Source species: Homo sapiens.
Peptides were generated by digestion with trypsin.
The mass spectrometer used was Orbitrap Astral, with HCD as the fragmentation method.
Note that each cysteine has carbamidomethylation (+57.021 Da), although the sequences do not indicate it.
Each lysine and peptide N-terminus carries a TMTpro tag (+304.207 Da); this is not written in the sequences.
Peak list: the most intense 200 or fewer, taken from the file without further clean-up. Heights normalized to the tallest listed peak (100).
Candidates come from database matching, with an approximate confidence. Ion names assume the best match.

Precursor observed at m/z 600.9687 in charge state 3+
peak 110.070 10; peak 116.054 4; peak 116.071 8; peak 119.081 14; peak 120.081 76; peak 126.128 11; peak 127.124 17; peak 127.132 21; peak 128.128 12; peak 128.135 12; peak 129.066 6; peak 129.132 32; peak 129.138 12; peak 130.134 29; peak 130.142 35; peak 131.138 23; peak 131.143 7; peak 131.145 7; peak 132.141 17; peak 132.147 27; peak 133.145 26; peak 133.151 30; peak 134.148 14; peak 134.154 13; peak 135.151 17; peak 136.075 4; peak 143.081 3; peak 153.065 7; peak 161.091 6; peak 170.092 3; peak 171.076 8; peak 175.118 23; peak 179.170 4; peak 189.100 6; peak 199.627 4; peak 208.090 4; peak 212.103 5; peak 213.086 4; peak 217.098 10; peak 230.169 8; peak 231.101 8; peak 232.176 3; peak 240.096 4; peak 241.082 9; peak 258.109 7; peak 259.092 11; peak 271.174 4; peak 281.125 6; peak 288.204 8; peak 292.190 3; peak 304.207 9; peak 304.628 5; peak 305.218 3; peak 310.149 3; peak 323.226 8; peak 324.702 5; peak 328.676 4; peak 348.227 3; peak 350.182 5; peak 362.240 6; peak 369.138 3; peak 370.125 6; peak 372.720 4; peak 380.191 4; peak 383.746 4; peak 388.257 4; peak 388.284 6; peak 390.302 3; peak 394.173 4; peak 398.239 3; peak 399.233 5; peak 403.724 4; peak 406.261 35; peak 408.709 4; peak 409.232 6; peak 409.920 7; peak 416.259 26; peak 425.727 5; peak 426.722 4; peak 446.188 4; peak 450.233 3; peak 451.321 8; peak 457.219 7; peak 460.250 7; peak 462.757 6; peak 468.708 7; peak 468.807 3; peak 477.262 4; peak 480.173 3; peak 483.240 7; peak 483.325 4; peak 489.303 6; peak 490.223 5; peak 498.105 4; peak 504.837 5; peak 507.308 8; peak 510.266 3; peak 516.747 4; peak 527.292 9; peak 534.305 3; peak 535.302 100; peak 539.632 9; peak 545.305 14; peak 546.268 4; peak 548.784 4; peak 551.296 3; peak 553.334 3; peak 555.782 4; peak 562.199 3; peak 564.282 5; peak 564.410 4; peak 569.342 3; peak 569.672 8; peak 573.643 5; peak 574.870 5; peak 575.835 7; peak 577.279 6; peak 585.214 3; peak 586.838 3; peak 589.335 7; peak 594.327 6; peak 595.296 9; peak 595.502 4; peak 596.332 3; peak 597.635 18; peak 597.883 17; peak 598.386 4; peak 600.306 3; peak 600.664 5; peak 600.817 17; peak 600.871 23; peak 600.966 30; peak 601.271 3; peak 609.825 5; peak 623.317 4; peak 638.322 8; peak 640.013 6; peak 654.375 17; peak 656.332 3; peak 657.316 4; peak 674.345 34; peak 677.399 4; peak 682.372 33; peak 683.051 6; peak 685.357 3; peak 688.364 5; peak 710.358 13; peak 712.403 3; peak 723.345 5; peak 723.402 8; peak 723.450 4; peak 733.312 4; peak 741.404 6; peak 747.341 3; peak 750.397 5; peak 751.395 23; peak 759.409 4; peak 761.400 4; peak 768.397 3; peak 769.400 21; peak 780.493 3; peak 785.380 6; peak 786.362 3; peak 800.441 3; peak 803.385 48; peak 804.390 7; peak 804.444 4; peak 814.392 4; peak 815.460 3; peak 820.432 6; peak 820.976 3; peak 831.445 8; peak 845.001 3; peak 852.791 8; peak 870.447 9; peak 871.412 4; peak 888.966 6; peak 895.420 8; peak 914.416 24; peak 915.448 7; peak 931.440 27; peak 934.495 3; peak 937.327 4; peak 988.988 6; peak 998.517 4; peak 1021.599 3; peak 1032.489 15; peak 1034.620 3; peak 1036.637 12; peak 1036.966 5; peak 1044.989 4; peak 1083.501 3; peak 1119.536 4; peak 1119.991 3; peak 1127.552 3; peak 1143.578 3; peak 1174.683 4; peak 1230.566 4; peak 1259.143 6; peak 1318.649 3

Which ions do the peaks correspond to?
175.118 [y1], 288.204 [y2], 416.259 [y3], 545.305 [y4], 674.345 [y5], 803.385 [y6], 931.440 [y7], 1032.489 [y8], 516.747 [y8++], 1119.536 [y9], 406.261 [b1], 535.302 [b2], 682.372 [b3], 769.400 [b4], 870.447 [b5], 998.517 [b6], 1127.552 [b7], 271.174 [y2-NH3], 399.233 [y3-NH3], 527.292 [y4-H2O], 656.332 [y5-H2O], 657.316 [y5-NH3], 328.676 [y5-H2O++], 785.380 [y6-H2O], 786.362 [y6-NH3], 914.416 [y7-NH3], 457.219 [y7-H2O++], 751.395 [b4-H2O], 507.308 [a2], 654.375 [a3], 741.404 [a4], 595.296 [precursor-NH3+++], 600.966 [precursor+++], 240.096 [int(QE-H2O)], 241.082 [int(EE-H2O)], 258.109 [int(QE)], 259.092 [int(EE)], 446.188 [int(STQE)], 120.081 [imm. F], 126.128 [reporter ion], 127.124 [reporter ion], 127.132 [reporter ion], 128.128 [reporter ion], 128.135 [reporter ion], 129.132 [reporter ion], 129.138 [reporter ion], 130.134 [reporter ion], 130.142 [reporter ion], 131.138 [reporter ion], 131.143 [reporter ion], 131.145 [reporter ion], 132.141 [reporter ion], 132.147 [reporter ion], 133.145 [reporter ion], 133.151 [reporter ion], 134.148 [reporter ion], 134.154 [reporter ion], 135.151 [reporter ion], 804.390 [y6 13C]

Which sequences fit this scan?
TEFSTQEEEQLR
Confidence: very strong

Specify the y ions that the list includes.
y1, y2, y3, y4, y5, y6, y7, y8 and y9.

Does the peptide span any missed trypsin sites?
It has none.

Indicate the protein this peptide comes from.
Phytanoyl-CoA dioxygenase domain-containing protein 1 (PHYHD1, Q5SRE7), residues 51 to 62.

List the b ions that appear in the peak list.
b1, b2, b3, b4, b5, b6 and b7.